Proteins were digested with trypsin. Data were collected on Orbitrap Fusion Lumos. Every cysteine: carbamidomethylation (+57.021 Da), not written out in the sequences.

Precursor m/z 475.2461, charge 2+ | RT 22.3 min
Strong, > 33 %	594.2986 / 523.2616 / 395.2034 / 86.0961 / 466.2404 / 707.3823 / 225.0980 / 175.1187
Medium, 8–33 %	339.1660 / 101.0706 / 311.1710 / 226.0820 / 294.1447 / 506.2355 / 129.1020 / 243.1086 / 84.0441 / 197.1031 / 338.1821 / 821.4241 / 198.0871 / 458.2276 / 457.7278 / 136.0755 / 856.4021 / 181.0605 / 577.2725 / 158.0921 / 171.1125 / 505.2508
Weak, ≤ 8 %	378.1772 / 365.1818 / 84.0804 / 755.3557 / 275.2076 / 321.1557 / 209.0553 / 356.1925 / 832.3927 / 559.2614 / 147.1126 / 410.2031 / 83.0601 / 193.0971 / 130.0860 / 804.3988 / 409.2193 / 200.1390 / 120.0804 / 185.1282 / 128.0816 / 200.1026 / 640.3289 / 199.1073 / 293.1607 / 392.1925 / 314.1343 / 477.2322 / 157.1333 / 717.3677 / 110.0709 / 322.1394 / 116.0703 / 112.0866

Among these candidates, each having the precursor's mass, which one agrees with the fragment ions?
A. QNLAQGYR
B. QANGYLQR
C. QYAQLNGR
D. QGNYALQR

Which one? A, QNLAQGYR. Matched b and y fragment ions: 9 for A, 3 for B, 2 for C and 2 for D.

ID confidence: 0.99
Interpreted peaks: {"175.1187": "y1+", "338.1821": "y2+", "395.2034": "y3+", "523.2616": "y4+", "594.2986": "y5+", "707.3823": "y6+", "821.4241": "y7+", "243.1086": "b2+", "356.1925": "b3+", "158.0921": "y1-NH3+", "321.1557": "y2-NH3+", "378.1772": "y3-NH3+", "505.2508": "y4-H2O+", "506.2355": "y4-NH3+", "577.2725": "y5-NH3+", "804.3988": "y7-NH3+", "225.0980": "b2-H2O+", "226.0820": "b2-NH3+", "339.1660": "b3-NH3+", "409.2193": "b4-H2O+", "410.2031": "b4-NH3+", "101.0706": "a1+", "466.2404": "precursor-H2O++", "157.1333": "internal-LA-CO", "185.1282": "internal-LA", "200.1026": "internal-AQ", "84.0441": "imm Q-NH3", "86.0961": "imm L/I", "112.0866": "imm R-NH3", "136.0755": "imm Y"}